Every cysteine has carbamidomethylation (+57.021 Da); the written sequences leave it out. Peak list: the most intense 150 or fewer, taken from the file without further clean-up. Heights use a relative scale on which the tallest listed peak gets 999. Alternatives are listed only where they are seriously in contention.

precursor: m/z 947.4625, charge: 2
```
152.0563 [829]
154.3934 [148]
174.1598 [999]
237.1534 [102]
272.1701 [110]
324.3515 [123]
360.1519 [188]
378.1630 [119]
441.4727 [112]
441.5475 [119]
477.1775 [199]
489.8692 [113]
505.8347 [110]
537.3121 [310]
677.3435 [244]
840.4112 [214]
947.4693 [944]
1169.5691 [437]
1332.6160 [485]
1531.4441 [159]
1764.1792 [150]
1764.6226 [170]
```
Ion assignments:
y11: 1332.6160
y10: 1169.5691
y6: 677.3435
y7: 840.4112
b3-H2O: 360.1519
b3: 378.1630
y2: 272.1701
Proposed sequence: ETFAIYSELYGPNHPR (prob. 90%)
Calculated mass: 1892.9057 Da; Error: +2.5 ppm; Explained intensity: 28%; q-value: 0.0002; Source protein: Clustered mitochondria protein homolog (clu-1, P34466); Protein positions: 1140-1155; Taxon: Caenorhabditis elegans; Precursor neutral mass: 1892.910 Da; Order not shown by the fragments: E1-F3, A4-I5, S7-L9, G11-H14, P15-R16

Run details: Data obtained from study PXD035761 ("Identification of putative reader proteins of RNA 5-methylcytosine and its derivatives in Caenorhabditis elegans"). The biological material was derived from Caenorhabditis elegans. Experimental condition: material: whole worm lysate, RNA bait pulldown; time: gravid adult; medium: NGM plates with E. coli HB101. Proteins were cut into peptides with trypsin. MS/MS acquired on Q Exactive. Fragments with a clear isotope pattern were recalculated as singly charged ions.